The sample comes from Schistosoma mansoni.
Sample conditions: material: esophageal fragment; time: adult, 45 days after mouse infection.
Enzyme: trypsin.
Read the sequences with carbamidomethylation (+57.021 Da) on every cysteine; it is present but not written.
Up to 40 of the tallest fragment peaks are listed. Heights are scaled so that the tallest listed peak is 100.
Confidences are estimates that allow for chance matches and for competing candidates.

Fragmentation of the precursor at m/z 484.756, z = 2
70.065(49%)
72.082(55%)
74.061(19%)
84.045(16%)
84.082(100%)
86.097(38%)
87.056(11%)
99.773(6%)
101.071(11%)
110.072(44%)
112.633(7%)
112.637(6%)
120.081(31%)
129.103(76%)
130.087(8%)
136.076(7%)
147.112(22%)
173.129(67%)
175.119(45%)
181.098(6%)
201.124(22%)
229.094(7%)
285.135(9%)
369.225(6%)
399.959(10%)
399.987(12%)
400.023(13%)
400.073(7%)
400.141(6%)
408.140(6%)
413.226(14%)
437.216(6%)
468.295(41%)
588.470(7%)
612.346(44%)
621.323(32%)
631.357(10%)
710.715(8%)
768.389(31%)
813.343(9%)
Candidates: {"SIFHATHR": 0.95}
Modifications: none | Calculated monoisotopic mass: 967.4988 Da | Intensity explained: 37% | Bond coverage: 4 of 7 | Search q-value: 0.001 | Protein: Proteasome subunit beta (A0A5K4F079) | Position in protein: 221-228 | Organism: Schistosoma mansoni | Measured neutral mass: 967.497 Da | Residues whose order the peaks leave open: S1-I2, H4-A5, T6-H7
What each peak is: y1 (175.119) | y3 (413.226) | y5 (621.323) | y6 (768.389) | b2 (201.124) | a2 (173.129) | imm. T (74.061) | imm. L/I (86.097) | imm. H (110.072) | imm. F (120.081)